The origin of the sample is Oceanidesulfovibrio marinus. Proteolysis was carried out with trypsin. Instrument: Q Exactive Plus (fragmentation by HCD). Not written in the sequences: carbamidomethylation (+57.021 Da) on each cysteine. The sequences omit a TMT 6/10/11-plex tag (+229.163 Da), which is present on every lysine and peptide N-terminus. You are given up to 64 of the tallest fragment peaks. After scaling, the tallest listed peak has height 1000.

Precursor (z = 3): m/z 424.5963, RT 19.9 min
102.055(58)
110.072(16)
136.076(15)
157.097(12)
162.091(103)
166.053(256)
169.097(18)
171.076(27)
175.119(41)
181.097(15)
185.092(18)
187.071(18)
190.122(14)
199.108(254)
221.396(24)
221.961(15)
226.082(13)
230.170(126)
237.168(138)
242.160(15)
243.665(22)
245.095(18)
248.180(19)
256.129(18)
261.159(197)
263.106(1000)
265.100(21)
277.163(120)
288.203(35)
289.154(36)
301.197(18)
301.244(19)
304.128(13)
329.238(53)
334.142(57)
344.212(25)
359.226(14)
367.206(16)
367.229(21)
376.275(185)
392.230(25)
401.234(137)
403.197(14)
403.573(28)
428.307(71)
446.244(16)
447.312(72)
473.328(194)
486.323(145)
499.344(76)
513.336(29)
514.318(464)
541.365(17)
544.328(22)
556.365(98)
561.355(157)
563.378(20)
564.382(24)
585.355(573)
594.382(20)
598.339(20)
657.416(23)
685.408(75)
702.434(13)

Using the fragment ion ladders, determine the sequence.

Precursor: m/z 424.5963; charge: 3+; neutral mass: 1270.767 Da.

The b series goes from the N-terminus, and its starting value is a proton (1.007):
b1 329.238: +328.231 = V with the terminal +229.16
b2 428.307: +99.069 = V
b3 499.344: +71.037 = A
b4 556.365: +57.021 = G
b5 685.408: +129.043 = E
Remaining mass between the last b ion and MH+ - H2O: 568.36 = unidentified residues

Putting the steps together: VVAGE[568.36]. This is not a full sequence.

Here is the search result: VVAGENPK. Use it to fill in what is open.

568.36: NPK(+229.16), 568.354 by calculation
Peptide mass: 1270.765 Da (calculated).

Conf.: confident
Fragment matches: 102.055 (E immonium) | 230.170 (whole tag) | 237.168 (y2 2+) | 301.244 (a1) | 329.238 (b1) | 376.275 (y1) | 428.307 (b2) | 473.328 (y2) | 499.344 (b3) | 556.365 (b4) | 657.416 (a5) | 685.408 (b5)